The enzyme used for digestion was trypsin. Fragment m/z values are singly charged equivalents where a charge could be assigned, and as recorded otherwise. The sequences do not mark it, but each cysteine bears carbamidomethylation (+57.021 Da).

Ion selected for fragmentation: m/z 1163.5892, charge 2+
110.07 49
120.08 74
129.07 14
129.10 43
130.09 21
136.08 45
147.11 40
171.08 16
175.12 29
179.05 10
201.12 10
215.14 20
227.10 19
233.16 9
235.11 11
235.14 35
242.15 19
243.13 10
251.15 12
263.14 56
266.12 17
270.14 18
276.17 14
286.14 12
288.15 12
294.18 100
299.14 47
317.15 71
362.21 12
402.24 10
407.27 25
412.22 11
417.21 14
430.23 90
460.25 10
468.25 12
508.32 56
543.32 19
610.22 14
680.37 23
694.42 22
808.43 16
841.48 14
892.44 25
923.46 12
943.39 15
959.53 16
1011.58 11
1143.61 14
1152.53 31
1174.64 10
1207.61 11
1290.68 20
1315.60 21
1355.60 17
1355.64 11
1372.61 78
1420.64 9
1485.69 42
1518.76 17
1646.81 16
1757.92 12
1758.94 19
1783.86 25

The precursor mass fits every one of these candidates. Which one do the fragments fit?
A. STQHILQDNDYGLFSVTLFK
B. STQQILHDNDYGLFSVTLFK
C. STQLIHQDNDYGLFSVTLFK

C fits best.

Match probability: 99%
Annotated peaks: 294.18 is y2, 430.23 is b4, 1372.61 is b12, 120.08 is imm F, 317.15 is b3, 508.32 is y4, 110.07 is imm H, 299.14 is b3-H2O, 136.08 is imm Y, 129.10 is y1-H2O, 1485.69 is b13, 147.11 is y1, 1152.53 is b10, 892.44 is y15²⁺, 1783.86 is y15, 407.27 is y3, 680.37 is b6, 694.42 is y6, 1315.60 is b11, 130.09 is y1-NH3, 215.14 is int. TL, 543.32 is b5, 242.15 is int. QL, 270.14 is int. SVT-H2O, 1518.76 is y13, 266.12 is int. HQ, 1355.60 is b12-NH3, 171.08 is b2-H2O, 808.43 is b7, 1646.81 is y14, 841.48 is y7, 276.17 is y2-H2O, 923.46 is b8, 251.15 is int. IH, 362.21 is int. TLF, 288.15 is int. SVT, 412.22 is b4-H2O, 1011.58 is y9, 235.11 is int. FS, 201.12 is int. VT, 402.24 is a4, 1174.64 is y10